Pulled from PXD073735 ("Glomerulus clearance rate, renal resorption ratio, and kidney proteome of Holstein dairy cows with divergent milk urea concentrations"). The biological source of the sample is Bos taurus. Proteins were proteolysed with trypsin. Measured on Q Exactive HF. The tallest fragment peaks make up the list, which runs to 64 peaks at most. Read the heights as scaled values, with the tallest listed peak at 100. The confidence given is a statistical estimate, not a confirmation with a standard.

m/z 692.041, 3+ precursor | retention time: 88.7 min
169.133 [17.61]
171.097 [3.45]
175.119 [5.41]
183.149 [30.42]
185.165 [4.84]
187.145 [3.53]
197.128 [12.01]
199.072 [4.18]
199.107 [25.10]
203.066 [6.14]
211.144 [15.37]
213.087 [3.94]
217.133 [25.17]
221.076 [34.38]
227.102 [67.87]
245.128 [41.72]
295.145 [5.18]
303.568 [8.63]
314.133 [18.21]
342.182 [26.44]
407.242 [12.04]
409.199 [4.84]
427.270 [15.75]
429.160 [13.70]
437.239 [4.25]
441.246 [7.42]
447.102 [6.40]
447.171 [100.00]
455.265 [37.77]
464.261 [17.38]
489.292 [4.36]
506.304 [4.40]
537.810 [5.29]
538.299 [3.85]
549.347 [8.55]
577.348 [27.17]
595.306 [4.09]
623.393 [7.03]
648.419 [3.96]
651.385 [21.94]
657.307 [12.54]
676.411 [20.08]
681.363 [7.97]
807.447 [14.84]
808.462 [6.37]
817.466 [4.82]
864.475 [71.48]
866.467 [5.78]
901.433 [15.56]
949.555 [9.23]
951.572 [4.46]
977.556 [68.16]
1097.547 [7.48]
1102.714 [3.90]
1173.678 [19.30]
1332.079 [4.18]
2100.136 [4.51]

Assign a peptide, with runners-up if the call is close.
1) AVVHGIVMGIPVPFPIPESD - 99%

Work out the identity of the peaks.
169.13: internal-PV-CO, 183.15: internal-IP-CO, 197.13: internal-PV, 199.11: internal-PE-CO, 203.07: y2-H2O, 211.14: internal-IP, 217.13: internal-PF-CO, 221.08: y2, 227.10: internal-PE, 245.13: internal-PF, 314.13: internal-PES, 342.18: internal-PFP, 407.24: b4, 429.16: y4-H2O, 437.24: internal-PIPE, 441.25: internal-PVPF, 447.17: y4, 455.27: internal-PFPI, 464.26: b5, 537.81: b11++, 538.30: internal-PVPFP, 549.35: a6, 577.35: b6, 648.42: a7, 651.39: internal-PVPFPI, 657.31: y6, 676.41: b7, 681.36: internal-PFPIPE, 807.45: b8, 864.48: b9, 901.43: y8, 977.56: b10, 1097.55: y10, 1173.68: b12

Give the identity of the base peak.
m/z 447.171 is identified as y4, representing the last 4 residues (PESD), charge 1+.